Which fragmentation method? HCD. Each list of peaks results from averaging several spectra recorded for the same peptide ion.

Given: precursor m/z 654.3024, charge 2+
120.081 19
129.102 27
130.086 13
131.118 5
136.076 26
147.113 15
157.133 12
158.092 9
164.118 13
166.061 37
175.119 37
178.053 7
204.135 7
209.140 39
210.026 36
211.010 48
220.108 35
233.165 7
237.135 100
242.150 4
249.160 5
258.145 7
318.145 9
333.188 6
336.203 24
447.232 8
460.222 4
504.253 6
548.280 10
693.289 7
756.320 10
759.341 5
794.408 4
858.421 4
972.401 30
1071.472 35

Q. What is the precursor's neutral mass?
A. 1306.590 Da [(m/z − 1.00728) × 2].

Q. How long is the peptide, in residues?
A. It has 11 residues.

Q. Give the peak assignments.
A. 136.08: imm(Y); 158.09: y1-NH3; 175.12: y1; 209.14: a2; 237.14: b2; 333.19: y3; 336.20: b3; 447.23: y4; 548.28: y5; 972.40: y8; 1071.47: y9

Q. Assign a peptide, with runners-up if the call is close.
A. VHVTDY[+44.9851]TNASR
Assignment confidence: 0.99